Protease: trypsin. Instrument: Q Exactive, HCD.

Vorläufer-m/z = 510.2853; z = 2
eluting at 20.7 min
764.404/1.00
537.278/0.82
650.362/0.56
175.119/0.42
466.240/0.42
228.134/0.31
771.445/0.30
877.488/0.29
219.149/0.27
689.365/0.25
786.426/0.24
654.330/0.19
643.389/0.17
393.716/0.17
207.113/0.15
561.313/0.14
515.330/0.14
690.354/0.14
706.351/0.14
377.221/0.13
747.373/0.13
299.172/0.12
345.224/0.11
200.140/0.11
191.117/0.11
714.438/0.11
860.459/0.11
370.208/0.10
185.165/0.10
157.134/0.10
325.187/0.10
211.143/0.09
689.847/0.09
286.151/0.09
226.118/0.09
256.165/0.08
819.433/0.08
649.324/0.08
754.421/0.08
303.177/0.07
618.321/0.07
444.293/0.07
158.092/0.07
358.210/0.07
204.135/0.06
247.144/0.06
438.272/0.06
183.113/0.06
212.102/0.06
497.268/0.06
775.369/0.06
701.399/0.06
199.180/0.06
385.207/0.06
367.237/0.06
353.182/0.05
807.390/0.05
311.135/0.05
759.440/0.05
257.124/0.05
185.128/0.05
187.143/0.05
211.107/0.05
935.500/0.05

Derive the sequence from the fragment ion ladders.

The precursor sits at m/z 510.2853 with charge 2+, so the neutral mass is 1018.556 Da.

The y series is read from the C-terminus and starts from water plus a proton (19.018):
y1 175.119: +156.101 = R
y2 303.177: +128.058 = Q
y3 466.240: +163.063 = Y
y4 537.278: +71.038 = A
y5 650.362: +113.084 = L/I
y6 764.404: +114.042 = N
y7 877.488: +113.084 = L/I
The whole peptide (MH+) lies 142.08 above the last y ion, matching possibly A + A

Reading from the N-terminal end, the b series starts at a proton (1.007):
b 256.165: +255.158 = possibly R + V (order not shown)
b 370.208: +114.043 = N

Combined: <142.08>LNLAYQR. These steps give only the mass of each gap. Read L as L or I.

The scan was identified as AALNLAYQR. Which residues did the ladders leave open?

142.08 = AA (calculated 142.074)
Its calculated mass is 1018.556 Da, and the precursor gives 1018.556.

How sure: 0.99
Identified fragments: 157.134 AL-CO internal, 158.092 y_1-NH3, 175.119 y_1, 185.128 AL internal, 200.140 LN-CO internal, 228.134 LN internal, 256.165 b_3, 286.151 y_2-NH3, 299.172 ALN internal, 303.177 y_2, 353.182 b_4-NH3, 370.208 b_4, 466.240 y_3, 537.278 y_4, 650.362 y_5, 747.373 y_6-NH3, 764.404 y_6, 860.459 y_7-NH3, 877.488 y_7